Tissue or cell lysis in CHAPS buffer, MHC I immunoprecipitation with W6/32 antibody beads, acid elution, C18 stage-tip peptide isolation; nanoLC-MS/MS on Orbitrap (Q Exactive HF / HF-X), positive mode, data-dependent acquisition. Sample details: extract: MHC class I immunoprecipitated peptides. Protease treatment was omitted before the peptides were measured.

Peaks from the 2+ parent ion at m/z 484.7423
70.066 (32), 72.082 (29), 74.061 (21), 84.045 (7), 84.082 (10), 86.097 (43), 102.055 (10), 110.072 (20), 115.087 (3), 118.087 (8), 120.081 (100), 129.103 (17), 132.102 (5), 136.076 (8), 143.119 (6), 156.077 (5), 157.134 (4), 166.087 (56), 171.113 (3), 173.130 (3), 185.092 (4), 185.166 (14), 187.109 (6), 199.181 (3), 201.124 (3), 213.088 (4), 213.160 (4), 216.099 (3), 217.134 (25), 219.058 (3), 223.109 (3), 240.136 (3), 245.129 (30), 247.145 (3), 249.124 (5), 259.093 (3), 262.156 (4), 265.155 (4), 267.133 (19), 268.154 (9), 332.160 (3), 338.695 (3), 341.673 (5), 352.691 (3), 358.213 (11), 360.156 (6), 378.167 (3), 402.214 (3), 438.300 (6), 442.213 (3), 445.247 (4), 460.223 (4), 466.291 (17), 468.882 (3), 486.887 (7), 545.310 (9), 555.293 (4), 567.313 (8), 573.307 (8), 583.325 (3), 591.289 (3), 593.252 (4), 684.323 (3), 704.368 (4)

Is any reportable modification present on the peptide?
No, nothing to report.

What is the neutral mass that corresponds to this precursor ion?
Subtract 1.00728 from the m/z and multiply the result by 2: 967.470 Da.

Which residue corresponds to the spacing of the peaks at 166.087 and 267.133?
Subtraction gives 101.046, which matches the residue mass of threonine (T) (101.048).

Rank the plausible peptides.
PFLSGAETF - 99%

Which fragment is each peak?
70.066 [imm P]; 74.061 [imm T]; 84.045 [imm E-H2O]; 86.097 [imm L/I]; 102.055 [imm E]; 120.081 [imm F]; 166.087 [y1]; 173.130 [int(LS-CO)]; 201.124 [int(LS)]; 216.099 [int(SGA)]; 217.134 [a2]; 245.129 [b2]; 249.124 [y2-H2O]; 267.133 [y2]; 358.213 [b3]; 378.167 [y3-H2O]; 445.247 [b4]; 545.310 [a6]; 555.293 [b6-H2O]; 573.307 [b6]; 593.252 [y6-H2O]

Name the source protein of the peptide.
TOX high mobility group box family member 4 (TOX4, O94842), residues 19 to 27.

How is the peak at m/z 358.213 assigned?
At m/z 358.213 the ion is b3, which denotes the first 3 residues (PFL), charge 1+.

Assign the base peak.
m/z 120.081 is labelled imm F, which refers to the immonium ion of phenylalanine.

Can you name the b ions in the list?
b2, b3, b4 and b6.